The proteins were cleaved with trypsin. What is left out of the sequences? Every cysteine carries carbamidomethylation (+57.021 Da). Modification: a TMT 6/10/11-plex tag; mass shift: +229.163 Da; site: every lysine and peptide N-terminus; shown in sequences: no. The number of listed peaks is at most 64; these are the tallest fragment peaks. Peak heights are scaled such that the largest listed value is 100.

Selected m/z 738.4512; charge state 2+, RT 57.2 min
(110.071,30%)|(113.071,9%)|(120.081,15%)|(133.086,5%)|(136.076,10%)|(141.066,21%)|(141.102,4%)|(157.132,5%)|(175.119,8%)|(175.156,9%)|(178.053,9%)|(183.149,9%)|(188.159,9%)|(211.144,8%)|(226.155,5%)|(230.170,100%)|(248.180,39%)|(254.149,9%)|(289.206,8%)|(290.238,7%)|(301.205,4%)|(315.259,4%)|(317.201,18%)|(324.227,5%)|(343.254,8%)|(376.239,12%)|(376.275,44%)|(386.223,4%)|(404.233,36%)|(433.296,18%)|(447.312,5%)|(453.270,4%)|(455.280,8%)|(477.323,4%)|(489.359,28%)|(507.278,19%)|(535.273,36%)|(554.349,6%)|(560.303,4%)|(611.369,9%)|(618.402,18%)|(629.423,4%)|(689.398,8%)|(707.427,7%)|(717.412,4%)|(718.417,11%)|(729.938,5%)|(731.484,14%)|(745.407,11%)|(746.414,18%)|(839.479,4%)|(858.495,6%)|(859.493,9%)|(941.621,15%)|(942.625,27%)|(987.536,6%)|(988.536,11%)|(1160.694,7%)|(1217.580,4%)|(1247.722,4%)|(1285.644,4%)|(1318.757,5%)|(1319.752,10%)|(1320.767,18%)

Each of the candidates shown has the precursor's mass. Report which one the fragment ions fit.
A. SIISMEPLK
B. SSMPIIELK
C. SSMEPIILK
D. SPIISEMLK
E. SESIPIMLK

Chosen: B (SSMPIIELK).

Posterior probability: 0.99
Annotation:
cleaved tag: 230.170
a1: 289.206
b1: 317.201
PII internal: 324.227
a2: 376.239
y1: 376.275
b2-H2O: 386.223
b2: 404.233
PIIE internal: 453.270
y2: 489.359
a3: 507.278
b3: 535.273
y3: 618.402
a5: 717.412
parent-NH3 2+: 729.938
y4: 731.484
b5: 745.407
b6: 858.495
y6: 941.621
b7: 987.536